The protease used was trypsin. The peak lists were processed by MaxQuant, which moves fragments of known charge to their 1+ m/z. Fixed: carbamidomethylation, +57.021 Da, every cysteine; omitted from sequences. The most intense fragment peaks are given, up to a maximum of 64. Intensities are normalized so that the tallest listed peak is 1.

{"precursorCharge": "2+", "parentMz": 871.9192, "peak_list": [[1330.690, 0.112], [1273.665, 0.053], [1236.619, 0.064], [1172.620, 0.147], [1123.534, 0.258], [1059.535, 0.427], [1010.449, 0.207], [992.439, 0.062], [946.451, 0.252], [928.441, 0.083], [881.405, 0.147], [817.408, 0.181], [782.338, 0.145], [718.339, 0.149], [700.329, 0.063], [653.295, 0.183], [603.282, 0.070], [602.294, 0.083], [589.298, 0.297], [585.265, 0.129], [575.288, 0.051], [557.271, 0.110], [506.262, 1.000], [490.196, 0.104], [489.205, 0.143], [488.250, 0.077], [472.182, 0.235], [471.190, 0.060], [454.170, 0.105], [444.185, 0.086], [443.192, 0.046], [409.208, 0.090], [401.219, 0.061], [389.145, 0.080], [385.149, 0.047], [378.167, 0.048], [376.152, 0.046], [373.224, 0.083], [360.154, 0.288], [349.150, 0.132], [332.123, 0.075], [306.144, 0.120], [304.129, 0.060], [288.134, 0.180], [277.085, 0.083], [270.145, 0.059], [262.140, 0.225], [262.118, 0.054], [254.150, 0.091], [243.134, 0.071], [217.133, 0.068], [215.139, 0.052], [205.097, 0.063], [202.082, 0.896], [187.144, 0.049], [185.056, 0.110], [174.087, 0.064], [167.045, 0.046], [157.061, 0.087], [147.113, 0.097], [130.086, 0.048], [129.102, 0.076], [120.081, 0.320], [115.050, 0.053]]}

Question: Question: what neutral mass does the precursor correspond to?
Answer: It comes to 1741.824 Da, via (m/z − 1.00728) × 2.

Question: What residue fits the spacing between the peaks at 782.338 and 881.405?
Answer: The match is valine (V): gap 99.067, residue mass 99.068.

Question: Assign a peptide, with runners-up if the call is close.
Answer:
1. SNFGTIIEVEM[+15.9949]PFDK (99%)

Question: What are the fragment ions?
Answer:
m/z 120.08: imm F
m/z 129.10: y1-H2O
m/z 130.09: y1-NH3
m/z 147.11: y1
m/z 174.09: a2
m/z 185.06: b2-NH3
m/z 187.14: int. TI-CO
m/z 202.08: b2
m/z 205.10: int. FG
m/z 215.14: int. TI
m/z 243.13: int. IE
m/z 262.12: int. NF
m/z 262.14: y2
m/z 277.09: int. EM[+15.9949]
m/z 288.13: int. FGT-H2O
m/z 306.14: int. FGT
m/z 332.12: b3-NH3
m/z 349.15: b3
m/z 360.15: int. PFD
m/z 376.15: int. VEM[+15.9949]
m/z 389.15: b4-NH3
m/z 409.21: y3
m/z 488.25: y4-H2O
m/z 489.21: b5-H2O
m/z 490.20: b5-NH3
m/z 506.26: y4
m/z 589.30: y5-CH4SO
m/z 602.29: b6-H2O
m/z 603.28: b6-NH3
m/z 653.30: y5
m/z 718.34: y6-CH4SO
m/z 782.34: y6
m/z 817.41: y7-CH4SO
m/z 881.41: y7
m/z 946.45: y8-CH4SO
m/z 992.44: y8-H2O
m/z 1010.45: y8
m/z 1059.54: y9-CH4SO
m/z 1123.53: y9
m/z 1172.62: y10-CH4SO
m/z 1236.62: y10
m/z 1273.67: y11-CH4SO
m/z 1330.69: y12-CH4SO

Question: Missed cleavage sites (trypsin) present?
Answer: No.

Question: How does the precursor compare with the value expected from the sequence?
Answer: From the calculated m/z, 871.9189, an error of +0.3 ppm follows.

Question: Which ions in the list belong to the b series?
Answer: b2 and b3.